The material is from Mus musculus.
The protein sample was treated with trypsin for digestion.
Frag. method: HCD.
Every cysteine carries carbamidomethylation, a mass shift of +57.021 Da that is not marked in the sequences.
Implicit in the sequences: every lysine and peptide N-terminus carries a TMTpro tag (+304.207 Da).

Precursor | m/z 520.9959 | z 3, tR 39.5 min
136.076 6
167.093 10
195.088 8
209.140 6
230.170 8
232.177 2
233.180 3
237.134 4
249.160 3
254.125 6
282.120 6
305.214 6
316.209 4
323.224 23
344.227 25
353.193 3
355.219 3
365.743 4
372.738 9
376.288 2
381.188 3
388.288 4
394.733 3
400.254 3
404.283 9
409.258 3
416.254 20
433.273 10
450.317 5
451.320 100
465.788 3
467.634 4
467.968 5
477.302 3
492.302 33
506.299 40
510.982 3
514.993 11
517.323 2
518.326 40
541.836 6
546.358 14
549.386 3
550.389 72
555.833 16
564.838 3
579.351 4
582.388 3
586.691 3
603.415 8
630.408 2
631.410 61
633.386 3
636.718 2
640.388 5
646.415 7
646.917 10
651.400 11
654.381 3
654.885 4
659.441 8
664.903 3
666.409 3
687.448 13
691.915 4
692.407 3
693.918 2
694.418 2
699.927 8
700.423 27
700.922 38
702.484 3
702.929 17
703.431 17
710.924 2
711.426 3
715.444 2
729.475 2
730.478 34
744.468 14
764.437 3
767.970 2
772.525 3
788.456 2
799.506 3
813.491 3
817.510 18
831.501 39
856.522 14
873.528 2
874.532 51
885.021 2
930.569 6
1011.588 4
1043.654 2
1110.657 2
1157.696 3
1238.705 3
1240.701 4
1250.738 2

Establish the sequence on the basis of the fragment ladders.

The uncharged mass of the precursor at m/z 520.9959 (3+) is 1559.966 Da.

y ions read from the C-terminal end; the starting point is water plus a proton (19.018):
y1 451.320: +432.302 = K(+304.21)
y2 550.389: +99.069 = V
y3 687.448: +137.059 = H
y4 744.468: +57.020 = G
y5 831.501: +87.033 = S
y6 930.569: +99.068 = V
y7 1043.654: +113.085 = L/I
y8 1157.696: +114.042 = N
Remainder from the last y ion to MH+: 403.28 = V with the terminal +304.21

b ladder, read from the N-terminal end, beginning with a proton (1.007):
b1 404.283: +403.276 = V with the terminal +304.21
b2 518.326: +114.043 = N
b3 631.410: +113.084 = L/I
b4 730.478: +99.068 = V
b5 817.510: +87.032 = S
b6 874.532: +57.022 = G
b7 1011.588: +137.056 = H
b8 1110.657: +99.069 = V
Step from the last b ion to MH+ less water: 432.31 = K(+304.21)

The peptide VNLVSGHVK is the match, with a theoretical mass of 1559.964 Da. These steps cannot tell L from I.

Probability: 0.99
Explained peaks:
- GH-CO internal, 167.09
- GH internal, 195.09
- HV-CO internal, 209.14
- HV internal, 237.13
- SGH internal, 282.12
- intact tag, 305.21
- y3 2+, 344.23
- y4 2+, 372.74
- a1, 376.29
- VSGH internal, 381.19
- b1, 404.28
- y5 2+, 416.25
- y1, 451.32
- y6 2+, 465.79
- b7 2+, 506.30
- precursor-H2O 3+, 514.99
- b2, 518.33
- y2, 550.39
- b8 2+, 555.83
- y8 2+, 579.35
- a3, 603.42
- b3, 631.41
- y3, 687.45
- a4, 702.48
- b4, 730.48
- y4, 744.47
- b5-H2O, 799.51
- y5-H2O, 813.49
- b5, 817.51
- y5, 831.50
- b6-H2O, 856.52
- b6, 874.53
- y6, 930.57
- b7, 1011.59
- y7, 1043.65
- b8, 1110.66
- y8, 1157.70